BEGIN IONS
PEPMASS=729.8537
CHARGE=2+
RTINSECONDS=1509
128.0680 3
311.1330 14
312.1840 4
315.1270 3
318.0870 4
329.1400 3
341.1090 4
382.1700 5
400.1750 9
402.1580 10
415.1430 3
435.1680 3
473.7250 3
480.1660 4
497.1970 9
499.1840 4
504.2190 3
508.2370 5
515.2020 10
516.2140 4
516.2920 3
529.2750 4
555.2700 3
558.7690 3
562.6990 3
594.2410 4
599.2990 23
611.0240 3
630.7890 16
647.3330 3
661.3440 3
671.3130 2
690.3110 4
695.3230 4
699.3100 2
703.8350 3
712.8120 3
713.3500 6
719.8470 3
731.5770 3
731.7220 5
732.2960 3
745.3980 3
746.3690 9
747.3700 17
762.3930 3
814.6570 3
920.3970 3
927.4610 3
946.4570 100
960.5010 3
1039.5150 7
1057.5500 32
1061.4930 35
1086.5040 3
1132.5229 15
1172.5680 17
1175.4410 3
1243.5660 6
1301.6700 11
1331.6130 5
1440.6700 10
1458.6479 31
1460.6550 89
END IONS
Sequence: ASQDPTIFPEPEK [99%]
Modifications: none; Molecular formula: C65H99N15O23; Precursor mass error: -7.5 ppm; Matched intensity: 18%; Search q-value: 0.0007; Source protein: Cytochrome P450 monooxygenase (PDIGIT_LOCUS14606, A0A9W4UT87); Location: 401-413; Organism: Periconia digitata
Annotated peaks: {"b4": 402.1580, "y9^2": 529.2750, "y5": 599.2990, "b7-H2O": 695.3230, "b7": 713.3500, "y6": 746.3690, "y8": 960.5010, "y9": 1057.5500, "b10": 1086.5040, "y10": 1172.5680}
Likely co-fragmented peptide: EAQADPSDDMILR [z=2] - y8 946.4570, y9 1061.4930, y10 1132.5229, y12 1331.6130

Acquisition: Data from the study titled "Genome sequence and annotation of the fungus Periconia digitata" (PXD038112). The analysed material came from Periconia digitata. Proteins were cut into peptides with trypsin. The instrument was timsTOF Pro.